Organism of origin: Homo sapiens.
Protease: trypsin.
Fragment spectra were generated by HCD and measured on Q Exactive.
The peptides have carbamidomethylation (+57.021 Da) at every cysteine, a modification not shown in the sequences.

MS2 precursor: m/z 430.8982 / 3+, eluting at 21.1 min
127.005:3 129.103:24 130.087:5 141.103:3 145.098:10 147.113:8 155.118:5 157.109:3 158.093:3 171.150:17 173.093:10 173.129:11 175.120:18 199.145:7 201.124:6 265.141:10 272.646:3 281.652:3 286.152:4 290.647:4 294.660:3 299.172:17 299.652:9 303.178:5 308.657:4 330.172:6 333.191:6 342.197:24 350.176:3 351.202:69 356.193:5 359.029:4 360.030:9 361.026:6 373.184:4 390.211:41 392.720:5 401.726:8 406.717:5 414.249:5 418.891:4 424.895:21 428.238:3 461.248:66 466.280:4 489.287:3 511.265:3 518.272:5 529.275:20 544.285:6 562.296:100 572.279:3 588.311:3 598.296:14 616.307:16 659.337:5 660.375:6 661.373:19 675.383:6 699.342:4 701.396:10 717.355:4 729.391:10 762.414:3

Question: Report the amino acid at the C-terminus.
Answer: It is arginine (R).

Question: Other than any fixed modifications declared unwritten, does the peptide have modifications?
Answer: No, there is none to report.

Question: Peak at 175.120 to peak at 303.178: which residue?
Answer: A residue mass of 128.059, that of glutamine (Q), matches the observed gap of 128.058.

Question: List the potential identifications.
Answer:
1. RKEDSLTASQR [99%]

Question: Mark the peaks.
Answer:
mz,ion
562.30,y(5)+
461.25,y(4)+
390.21,y(3)+
424.90,prec-H2O+++
529.28,b(4)+
175.12,y(1)+
616.31,b(5)+
598.30,b(5)-H2O+
173.13,internal-SL-CO
145.10,internal-TA-CO
701.40,a(6)+
729.39,b(6)+
265.14,b(4)++
173.09,internal-TA
299.65,b(5)-H2O++
675.38,y(6)+
544.29,y(5)-H2O+
201.12,internal-SL
414.25,b(3)+
406.72,b(7)-H2O++
356.19,b(6)-H2O++
303.18,y(2)+
308.66,b(5)++
286.15,y(2)-NH3+
373.18,y(3)-NH3+
511.27,b(4)-H2O+
272.65,y(5)-H2O++
762.41,y(7)+
158.09,y(1)-NH3+
157.11,y(1)-H2O+
588.31,a(5)+
281.65,y(5)++

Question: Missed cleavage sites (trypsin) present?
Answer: Missed cleavages: 2; C-terminal to R1 and K2.

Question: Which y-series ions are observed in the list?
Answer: y1, y2, y3, y4, y5, y6 and y7.

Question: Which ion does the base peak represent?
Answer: The annotation at m/z 562.296 is y(5)+, which stands for the last 5 residues (TASQR), charge 1+.

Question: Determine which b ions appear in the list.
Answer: b3, b4, b5 and b6.